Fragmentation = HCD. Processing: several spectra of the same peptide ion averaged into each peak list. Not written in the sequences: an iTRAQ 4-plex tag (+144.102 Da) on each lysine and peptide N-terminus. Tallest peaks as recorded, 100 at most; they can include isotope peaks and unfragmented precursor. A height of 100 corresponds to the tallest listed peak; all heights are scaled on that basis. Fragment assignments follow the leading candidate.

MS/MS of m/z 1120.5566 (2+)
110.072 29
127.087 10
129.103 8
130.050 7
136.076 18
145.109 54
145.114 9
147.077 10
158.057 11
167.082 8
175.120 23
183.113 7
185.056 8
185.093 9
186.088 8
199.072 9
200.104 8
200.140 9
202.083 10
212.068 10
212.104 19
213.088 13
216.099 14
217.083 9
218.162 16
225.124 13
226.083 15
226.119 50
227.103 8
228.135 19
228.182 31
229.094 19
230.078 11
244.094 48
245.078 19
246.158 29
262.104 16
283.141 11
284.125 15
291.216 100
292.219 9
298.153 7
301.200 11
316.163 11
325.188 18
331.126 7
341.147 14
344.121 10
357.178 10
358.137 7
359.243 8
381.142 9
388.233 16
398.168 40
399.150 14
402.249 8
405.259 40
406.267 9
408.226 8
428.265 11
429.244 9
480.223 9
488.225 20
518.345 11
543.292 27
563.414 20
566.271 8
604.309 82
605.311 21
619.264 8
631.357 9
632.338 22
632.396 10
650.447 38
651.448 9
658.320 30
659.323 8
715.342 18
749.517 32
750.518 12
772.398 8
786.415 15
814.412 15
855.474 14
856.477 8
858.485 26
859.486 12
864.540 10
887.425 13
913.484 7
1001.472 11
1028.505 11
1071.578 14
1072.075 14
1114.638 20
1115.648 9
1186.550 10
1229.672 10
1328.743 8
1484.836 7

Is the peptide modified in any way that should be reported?
The answer is yes: phosphorylation on S3.

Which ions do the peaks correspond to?
291.216 (y1); 563.414 (y2); 650.447 (y3); 749.517 (y4); 864.540 (y5); 1114.638 (y7); 1229.672 (y8); 1328.743 (y9); 1484.836 (y11); 246.158 (b1); 359.243 (b2); 428.265 (b3-H3PO4); 543.292 (b4-H3PO4); 658.320 (b5-H3PO4); 715.342 (b6-H3PO4); 814.412 (b7-H3PO4); 913.484 (b8-H3PO4); 1028.505 (b9-H3PO4); 218.162 (a1); 1071.578 (p-H3PO4²⁺); 136.076 (imm Y); 145.109 (intact tag); 292.219 (y1 M+1); 651.448 (y3 M+1); 659.323 (b5-H3PO4 M+1); 750.518 (y4 M+1); 1072.075 (p-H3PO4²⁺ M+1); 1115.648 (y7 M+1)

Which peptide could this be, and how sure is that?
  TIS[+79.9663]DDGVVDSYDVSKK - 99%